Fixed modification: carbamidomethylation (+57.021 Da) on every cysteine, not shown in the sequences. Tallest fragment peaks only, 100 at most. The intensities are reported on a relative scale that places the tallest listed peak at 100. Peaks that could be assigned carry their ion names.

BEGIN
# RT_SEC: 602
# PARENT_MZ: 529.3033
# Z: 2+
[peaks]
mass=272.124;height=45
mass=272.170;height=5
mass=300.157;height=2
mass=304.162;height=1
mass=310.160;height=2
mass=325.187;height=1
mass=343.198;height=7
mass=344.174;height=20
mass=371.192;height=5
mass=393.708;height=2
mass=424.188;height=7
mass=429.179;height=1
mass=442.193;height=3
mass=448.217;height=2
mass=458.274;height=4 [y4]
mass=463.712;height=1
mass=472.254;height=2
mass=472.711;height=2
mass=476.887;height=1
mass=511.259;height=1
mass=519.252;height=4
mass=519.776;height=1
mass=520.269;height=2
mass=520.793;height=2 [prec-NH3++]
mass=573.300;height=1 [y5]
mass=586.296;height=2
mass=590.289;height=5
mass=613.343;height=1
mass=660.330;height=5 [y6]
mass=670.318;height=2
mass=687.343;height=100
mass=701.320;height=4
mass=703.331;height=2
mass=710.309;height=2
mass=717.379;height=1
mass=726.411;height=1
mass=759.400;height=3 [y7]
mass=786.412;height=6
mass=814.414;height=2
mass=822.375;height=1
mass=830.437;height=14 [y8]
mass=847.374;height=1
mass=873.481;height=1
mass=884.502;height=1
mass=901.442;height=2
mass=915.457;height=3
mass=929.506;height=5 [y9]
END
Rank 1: KVAVSDSPVR (fairly confident)
PTMs: none; Formula: C45H80N14O15; Monoisotopic mass: 1056.5928 Da; Error: -0.7 ppm; Backbone bonds with an ion: 6 of 9; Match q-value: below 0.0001; Observed mass: 1056.592 Da
Looks chimeric with: TGSLDNPAER (2+, m/z 530.26): y2 304.16, y4 472.25, y5 586.30, y6 701.32, y8 901.44

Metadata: The origin of the sample is Myxococcus xanthus. Digestion protease: trypsin. Recorded with HCD fragmentation (instrument: Orbitrap Exploris 480).